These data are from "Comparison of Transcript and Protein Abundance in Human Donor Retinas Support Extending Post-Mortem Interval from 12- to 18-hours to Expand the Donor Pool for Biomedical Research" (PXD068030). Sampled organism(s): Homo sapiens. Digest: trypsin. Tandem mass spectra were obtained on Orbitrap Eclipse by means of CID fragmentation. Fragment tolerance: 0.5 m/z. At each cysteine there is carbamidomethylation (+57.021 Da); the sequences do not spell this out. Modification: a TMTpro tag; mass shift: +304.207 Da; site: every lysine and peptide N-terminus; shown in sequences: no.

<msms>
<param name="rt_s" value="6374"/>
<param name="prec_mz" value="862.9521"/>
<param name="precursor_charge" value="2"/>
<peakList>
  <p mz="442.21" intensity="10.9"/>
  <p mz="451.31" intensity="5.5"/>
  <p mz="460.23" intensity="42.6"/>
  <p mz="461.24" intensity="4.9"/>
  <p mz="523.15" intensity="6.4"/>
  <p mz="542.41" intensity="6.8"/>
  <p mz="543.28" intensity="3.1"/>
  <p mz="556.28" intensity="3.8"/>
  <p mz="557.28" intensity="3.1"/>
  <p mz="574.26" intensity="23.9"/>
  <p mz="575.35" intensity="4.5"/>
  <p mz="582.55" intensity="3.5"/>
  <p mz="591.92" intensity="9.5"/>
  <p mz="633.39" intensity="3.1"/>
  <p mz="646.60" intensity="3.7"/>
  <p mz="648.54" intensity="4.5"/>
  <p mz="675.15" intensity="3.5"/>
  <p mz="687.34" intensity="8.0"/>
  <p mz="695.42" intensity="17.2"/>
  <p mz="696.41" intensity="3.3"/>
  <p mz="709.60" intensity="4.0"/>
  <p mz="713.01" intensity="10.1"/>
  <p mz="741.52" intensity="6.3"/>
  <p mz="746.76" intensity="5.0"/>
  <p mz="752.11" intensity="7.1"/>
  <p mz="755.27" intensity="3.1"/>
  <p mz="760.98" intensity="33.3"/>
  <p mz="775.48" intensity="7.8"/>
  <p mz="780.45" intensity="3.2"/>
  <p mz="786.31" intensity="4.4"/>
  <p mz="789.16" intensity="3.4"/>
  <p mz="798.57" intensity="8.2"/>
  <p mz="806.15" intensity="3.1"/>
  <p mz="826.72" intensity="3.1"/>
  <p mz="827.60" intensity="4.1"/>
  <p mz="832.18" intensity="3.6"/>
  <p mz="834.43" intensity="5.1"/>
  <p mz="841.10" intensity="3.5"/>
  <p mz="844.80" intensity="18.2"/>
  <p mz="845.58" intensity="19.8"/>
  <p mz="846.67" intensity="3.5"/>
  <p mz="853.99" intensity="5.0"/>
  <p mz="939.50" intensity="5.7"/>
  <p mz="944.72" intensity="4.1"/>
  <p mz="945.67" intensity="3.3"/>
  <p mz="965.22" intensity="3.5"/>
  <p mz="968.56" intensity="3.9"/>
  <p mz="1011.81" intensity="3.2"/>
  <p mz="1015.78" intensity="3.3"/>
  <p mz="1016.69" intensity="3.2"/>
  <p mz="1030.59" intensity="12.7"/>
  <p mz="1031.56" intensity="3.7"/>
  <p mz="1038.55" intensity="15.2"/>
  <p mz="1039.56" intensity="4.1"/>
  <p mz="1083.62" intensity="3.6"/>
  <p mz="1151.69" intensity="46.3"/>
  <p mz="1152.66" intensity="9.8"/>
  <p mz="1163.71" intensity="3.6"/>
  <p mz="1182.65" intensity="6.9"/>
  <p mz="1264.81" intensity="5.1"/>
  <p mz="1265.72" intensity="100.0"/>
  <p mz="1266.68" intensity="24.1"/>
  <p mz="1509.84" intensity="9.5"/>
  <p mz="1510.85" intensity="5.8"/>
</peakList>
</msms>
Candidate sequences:
  GFGEPFVLNPGTW (very likely)
Modifications: only the fixed ones | Monoisotopic mass: 1723.8894 Da | Precursor mass error: +0.1 ppm | Backbone bonds with an ion: 5 of 12 | From protein: Laminin subunit alpha-5 (LAMA5, O15230) | Observed mass: 1723.890 Da
Assigned peaks:
mz,ion
1265.72,b9
1151.69,b8
460.23,y4
1266.68,b9+i
574.26,y5
695.42,b4
1038.55,b7
1030.59,y9
442.21,y4-H2O
1152.66,b8+i
687.34,y6
939.50,b6
853.99,precursor-H2O^2
461.24,y4+i
575.35,y5+i
1039.56,b7+i
556.28,y5-H2O
1031.56,y9+i
696.41,b4+i